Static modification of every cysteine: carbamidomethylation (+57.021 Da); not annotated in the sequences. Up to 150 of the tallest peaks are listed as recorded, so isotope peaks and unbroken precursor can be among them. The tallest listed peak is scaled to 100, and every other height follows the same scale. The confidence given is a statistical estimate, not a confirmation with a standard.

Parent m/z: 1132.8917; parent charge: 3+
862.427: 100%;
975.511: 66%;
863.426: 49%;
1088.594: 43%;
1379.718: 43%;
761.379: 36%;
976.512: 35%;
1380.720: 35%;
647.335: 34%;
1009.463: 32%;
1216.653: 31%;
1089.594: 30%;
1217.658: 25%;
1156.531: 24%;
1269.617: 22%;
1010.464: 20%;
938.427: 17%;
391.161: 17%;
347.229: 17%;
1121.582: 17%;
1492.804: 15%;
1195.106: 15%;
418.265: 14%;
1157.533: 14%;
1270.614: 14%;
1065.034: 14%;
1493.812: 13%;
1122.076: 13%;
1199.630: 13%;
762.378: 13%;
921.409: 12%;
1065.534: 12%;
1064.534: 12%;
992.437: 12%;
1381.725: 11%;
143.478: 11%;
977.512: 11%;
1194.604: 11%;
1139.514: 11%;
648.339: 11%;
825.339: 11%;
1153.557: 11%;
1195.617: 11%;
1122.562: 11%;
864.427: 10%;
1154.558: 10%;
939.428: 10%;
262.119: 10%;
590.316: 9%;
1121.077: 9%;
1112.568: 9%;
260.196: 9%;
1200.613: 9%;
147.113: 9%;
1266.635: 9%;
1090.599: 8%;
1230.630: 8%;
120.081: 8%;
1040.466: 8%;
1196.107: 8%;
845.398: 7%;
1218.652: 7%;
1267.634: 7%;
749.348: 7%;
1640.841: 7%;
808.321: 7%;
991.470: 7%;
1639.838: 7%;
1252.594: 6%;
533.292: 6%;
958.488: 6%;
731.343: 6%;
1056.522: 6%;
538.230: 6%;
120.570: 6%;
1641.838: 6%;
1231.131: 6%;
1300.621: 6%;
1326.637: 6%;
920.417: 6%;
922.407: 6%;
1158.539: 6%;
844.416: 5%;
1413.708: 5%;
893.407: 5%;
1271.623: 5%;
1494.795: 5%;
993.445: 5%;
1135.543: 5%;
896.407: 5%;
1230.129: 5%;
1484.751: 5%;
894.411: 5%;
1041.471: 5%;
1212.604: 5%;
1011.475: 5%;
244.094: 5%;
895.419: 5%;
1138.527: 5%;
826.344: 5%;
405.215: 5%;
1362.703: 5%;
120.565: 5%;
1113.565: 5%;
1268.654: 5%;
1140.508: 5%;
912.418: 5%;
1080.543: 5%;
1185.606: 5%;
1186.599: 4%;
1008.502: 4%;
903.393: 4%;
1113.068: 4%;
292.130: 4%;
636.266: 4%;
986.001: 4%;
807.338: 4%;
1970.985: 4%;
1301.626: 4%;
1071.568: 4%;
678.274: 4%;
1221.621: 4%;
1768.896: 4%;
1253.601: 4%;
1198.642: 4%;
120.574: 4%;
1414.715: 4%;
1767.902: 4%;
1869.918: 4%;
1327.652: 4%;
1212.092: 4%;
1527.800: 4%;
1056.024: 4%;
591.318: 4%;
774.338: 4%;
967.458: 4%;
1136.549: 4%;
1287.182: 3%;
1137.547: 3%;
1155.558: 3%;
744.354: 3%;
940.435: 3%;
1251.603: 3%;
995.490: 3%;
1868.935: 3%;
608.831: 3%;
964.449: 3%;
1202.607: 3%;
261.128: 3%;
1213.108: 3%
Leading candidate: FNEFSEALAFLGTTTQM(ox)LYQLITNGGDASLK
Probability correct: 99%
Not ruled out: none in contention
Modified residues: oxidation on M17
Calculated mass: 3395.6595 Da
Mass error: -1.8 ppm
Share of listed intensity explained: 81%
Backbone bonds with an ion: 26 of 30
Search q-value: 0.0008
From protein: Chromosome condensation protein dpy-27 (dpy-27, P48996)
Position in protein: 1183-1213
Neutral mass: 3395.653 Da
Order not shown by the fragments: F1-N2, S5-A7
Interpreted peaks:
imm(F): 120.08
y1: 147.11
internal-NE: 244.09
y2: 260.20
internal-M(ox)L: 261.13
b2: 262.12
internal-YQ: 292.13
y3: 347.23
b3: 391.16
internal-LYQ: 405.22
y4: 418.27
y5: 533.29
b4: 538.23
y6: 590.32
y6 isotope: 591.32
y12(2+): 608.83
y7: 647.34
y7 isotope: 648.34
y8-17: 744.35
y8: 761.38
y8 isotope: 762.38
b7-18: 807.34
b7-17: 808.32
b7: 825.34
b7 isotope: 826.34
y9-18: 844.42
y9-17: 845.40
y9: 862.43
y9 isotope: 863.43
y9 2nd isotope: 864.43
b8-18: 920.42
b8: 938.43
b8 isotope: 939.43
b8 2nd isotope: 940.44
y10-17: 958.49
y10: 975.51
y10 isotope: 976.51
y10 2nd isotope: 977.51
b9-17: 992.44
b9-17 isotope: 993.45
b9: 1009.46
b9 isotope: 1010.46
b9 2nd isotope: 1011.48
y20-17(2+): 1056.02
y20-17(2+) isotope: 1056.52
y20(2+): 1064.53
y20(2+) isotope: 1065.03
y20(2+) 2nd isotope: 1065.53
y11-17: 1071.57
y11: 1088.59
y11 isotope: 1089.59
y11 2nd isotope: 1090.60
y21-17(2+): 1112.57
y21-17(2+) isotope: 1113.07
y21-17(2+) 2nd isotope: 1113.57
y21(2+): 1121.08
y21(2+) isotope: 1121.58
y21(2+) 2nd isotope: 1122.08
b10-18: 1138.53
b10-17: 1139.51
b10-17 isotope: 1140.51
b10: 1156.53
b10 isotope: 1157.53
b10 2nd isotope: 1158.54
y22-18(2+): 1185.61
y22(2+): 1194.60
y22(2+) isotope: 1195.11
y22(2+) 2nd isotope: 1195.62
y12-18: 1198.64
y12-17: 1199.63
y12: 1216.65
y12 isotope: 1217.66
y12 2nd isotope: 1218.65
y23-17(2+): 1221.62
y23(2+): 1230.13
y23(2+) isotope: 1230.63
y23(2+) 2nd isotope: 1231.13
b11-18: 1251.60
b11-17: 1252.59
b11-17 isotope: 1253.60
b11: 1269.62
b11 isotope: 1270.61
b11 2nd isotope: 1271.62
b12: 1326.64
y13: 1379.72
y13 isotope: 1380.72
y13 2nd isotope: 1381.73
y14: 1492.80
y14 isotope: 1493.81
y15: 1639.84
y15 isotope: 1640.84
y15 2nd isotope: 1641.84
y16: 1767.90
y16 isotope: 1768.90
y17: 1868.94

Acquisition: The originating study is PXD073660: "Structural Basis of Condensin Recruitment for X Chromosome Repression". The sample was obtained from Caenorhabditis elegans. Recombinant proteins cross-linked with 0.5 mM BS3, cross-linked bands excised from SDS-PAGE, in-gel trypsin digest; Vanquish Neo with 50 cm µPAC Neo column, 60 min gradient; Orbitrap Ascend DDA, stepped HCD. The sample: treatment: BS3 cross-linking; dose: 0.5 mM BS3; extract: in-gel trypsin digest of cross-linked bands. Digestion was done with trypsin. The spectra were recorded on Orbitrap Ascend.